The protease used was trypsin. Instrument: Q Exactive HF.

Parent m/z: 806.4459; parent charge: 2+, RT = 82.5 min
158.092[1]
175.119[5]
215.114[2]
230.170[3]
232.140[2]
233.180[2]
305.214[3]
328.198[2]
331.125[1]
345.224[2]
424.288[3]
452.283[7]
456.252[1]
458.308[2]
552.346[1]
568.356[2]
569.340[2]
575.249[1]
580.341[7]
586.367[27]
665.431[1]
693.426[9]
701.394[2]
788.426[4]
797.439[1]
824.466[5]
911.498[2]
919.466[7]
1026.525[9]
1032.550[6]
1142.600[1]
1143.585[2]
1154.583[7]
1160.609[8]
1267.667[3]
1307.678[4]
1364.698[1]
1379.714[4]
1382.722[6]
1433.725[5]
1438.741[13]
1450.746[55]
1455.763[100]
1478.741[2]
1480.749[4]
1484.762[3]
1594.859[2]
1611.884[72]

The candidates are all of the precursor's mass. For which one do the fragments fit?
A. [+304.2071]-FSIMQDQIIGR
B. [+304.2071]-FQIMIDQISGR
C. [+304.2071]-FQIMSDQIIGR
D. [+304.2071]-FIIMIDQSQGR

It's C: [+304.2071]-FQIMSDQIIGR. Matched b and y ions: 12 for A, 10 for B, 18 for C and 4 for D.

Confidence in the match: 99%
Peak assignments: 158.092 is y1-NH3+, 175.119 is y1+, 215.114 is y2-NH3+, 232.140 is y2+, 305.214 is cleaved tag, 328.198 is y3-NH3+, 331.125 is internal SDQ, 345.224 is y3+, 424.288 is a1+, 452.283 is b1+, 458.308 is y4+, 552.346 is a2+, 569.340 is y5-NH3+, 580.341 is b2+, 586.367 is y5+, 665.431 is a3+, 693.426 is b3+, 701.394 is y6+, 788.426 is y7+, 797.439 is parent-H2O++, 824.466 is b4+, 911.498 is b5+, 919.466 is y8+, 1026.525 is b6+, 1032.550 is y9+, 1142.600 is y10-H2O+, 1143.585 is y10-NH3+, 1154.583 is b7+, 1160.609 is y10+, 1267.667 is b8+, 1611.884 is parent+